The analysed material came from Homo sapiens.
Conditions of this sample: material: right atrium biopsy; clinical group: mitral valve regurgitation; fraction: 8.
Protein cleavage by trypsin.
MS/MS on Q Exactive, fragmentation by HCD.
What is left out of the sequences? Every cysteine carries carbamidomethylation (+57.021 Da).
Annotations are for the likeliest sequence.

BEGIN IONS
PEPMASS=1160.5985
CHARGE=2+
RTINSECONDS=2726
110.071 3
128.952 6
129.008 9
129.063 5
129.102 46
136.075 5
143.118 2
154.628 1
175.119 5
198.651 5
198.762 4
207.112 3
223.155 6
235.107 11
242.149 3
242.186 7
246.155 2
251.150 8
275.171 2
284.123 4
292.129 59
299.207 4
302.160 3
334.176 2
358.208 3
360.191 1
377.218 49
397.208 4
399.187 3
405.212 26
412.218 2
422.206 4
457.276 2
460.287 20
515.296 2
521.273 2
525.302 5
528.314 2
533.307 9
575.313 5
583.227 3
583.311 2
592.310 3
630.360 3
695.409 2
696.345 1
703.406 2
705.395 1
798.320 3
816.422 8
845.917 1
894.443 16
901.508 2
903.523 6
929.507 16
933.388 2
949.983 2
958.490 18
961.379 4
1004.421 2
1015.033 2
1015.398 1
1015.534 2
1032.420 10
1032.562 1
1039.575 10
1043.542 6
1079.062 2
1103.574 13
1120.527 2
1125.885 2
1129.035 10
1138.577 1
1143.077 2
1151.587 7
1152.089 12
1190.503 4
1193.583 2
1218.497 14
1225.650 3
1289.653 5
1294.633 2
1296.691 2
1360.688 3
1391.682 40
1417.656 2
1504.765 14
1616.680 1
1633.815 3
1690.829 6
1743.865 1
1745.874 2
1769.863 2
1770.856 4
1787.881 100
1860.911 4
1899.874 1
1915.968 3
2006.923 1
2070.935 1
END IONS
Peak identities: -
Possible identities: no confident match
Measured neutral mass: 2319.182 Da